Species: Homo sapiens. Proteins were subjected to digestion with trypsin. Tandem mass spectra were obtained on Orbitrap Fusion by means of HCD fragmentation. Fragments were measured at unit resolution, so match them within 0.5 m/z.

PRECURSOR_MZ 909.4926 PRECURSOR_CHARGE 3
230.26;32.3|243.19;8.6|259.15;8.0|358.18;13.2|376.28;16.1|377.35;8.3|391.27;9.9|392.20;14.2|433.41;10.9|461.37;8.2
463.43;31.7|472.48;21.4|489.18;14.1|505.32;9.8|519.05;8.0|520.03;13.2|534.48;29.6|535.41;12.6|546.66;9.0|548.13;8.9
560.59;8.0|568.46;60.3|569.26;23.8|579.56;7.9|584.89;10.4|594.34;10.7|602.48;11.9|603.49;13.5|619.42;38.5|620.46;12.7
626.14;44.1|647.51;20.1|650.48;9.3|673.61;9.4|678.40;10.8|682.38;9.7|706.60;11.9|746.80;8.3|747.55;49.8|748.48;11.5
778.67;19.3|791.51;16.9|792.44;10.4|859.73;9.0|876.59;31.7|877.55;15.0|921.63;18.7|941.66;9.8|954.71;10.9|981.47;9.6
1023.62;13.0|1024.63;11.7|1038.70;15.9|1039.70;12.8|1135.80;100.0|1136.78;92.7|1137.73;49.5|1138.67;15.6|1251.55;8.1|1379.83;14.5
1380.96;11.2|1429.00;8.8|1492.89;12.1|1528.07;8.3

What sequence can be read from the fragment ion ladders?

The precursor at m/z 909.4926, charge 3+, has a neutral mass of 2725.456 Da.

Stepping through the y ions from the C-terminus, beginning from water plus a proton (19.018):
y1 376.28: +357.26 = K(+229.16)
y2 463.43: +87.15 = S
y3 534.48: +71.05 = A
y4 647.51: +113.03 = L/I
y5 778.67: +131.16 = M
y6 941.66: +162.99 = Y
y7 1038.70: +97.04 = P
y8 1135.80: +97.10 = P
Last y ion to MH+: 1590.66 = a stretch of undetermined residues

b series, read from the N-terminus, beginning at a proton (1.007):
b2 472.48: +471.47 = tentatively E + L/I, or N + Q, after taking off the terminal +229.16, order unknown
b3 619.42: +146.94 = F
b4 747.55: +128.13 = Q
b5 876.59: +129.04 = E
b6 1023.62: +147.03 = a mass that would fit F, or M(+15.99)
b 1379.83: +356.21 = a stretch of undetermined residues
b 1492.89: +113.06 = L/I

Given the precursor mass, the b ion at 1492.89 and the y ion at 1135.80 break bonds that are 98.78 apart: V

The steps fix [gap 471.47]FQE[gap 147.03][gap 356.21]LVPPYMLASK[TMT6plex], where a mass stands for residues that they leave open. L = Leu or Ile.

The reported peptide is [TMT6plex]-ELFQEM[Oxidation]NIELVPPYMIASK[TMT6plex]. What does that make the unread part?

[TMT6plex]-EL weighs 471.290, for the gap of 471.47.
M[Oxidation] weighs 147.035, for the gap of 147.03.
NIE weighs 356.170, for the gap of 356.21.
Calculated mass 2725.448 Da; observed 2725.456 Da.

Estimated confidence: 0.99
Annotation: 376.28 -> y1, 463.43 -> y2, 472.48 -> b2, 520.03 -> y7++, 534.48 -> y3, 535.41 -> y3 isotope, 568.46 -> y8++, 619.42 -> b3, 620.46 -> b3 isotope, 626.14 -> b8++, 647.51 -> y4, 747.55 -> b4, 748.48 -> b4 isotope, 778.67 -> y5, 876.59 -> b5, 877.55 -> b5 isotope, 941.66 -> y6, 1023.62 -> b6, 1038.70 -> y7, 1039.70 -> y7 isotope, 1135.80 -> y8, 1379.83 -> b9, 1380.96 -> b9 isotope, 1492.89 -> b10